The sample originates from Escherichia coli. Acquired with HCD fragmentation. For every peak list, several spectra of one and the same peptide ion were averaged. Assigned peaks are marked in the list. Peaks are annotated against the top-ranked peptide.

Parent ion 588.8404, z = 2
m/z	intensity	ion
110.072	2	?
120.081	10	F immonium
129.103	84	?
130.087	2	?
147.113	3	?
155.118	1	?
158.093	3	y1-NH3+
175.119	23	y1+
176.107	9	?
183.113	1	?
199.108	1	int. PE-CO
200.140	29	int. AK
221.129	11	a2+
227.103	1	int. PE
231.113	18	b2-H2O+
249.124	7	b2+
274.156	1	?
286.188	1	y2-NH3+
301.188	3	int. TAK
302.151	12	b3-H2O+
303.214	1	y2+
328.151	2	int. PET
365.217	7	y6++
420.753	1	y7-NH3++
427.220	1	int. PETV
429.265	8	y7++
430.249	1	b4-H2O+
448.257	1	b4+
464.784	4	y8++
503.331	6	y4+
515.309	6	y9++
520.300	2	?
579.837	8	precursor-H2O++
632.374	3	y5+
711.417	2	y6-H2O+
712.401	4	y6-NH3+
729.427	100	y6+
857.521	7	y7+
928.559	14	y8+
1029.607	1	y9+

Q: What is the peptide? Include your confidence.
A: FTAKPETVKR (0.99)

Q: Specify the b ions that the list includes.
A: b2 and b4.

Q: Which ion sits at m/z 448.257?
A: Identity of m/z 448.257: b4+ - the first 4 residues (FTAK), charge 1+.

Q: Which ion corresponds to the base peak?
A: The signal at m/z 729.427 is annotated y6+: the last 6 residues (PETVKR), charge 1+.

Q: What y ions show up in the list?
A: y1, y2, y4, y5, y6, y7, y8 and y9.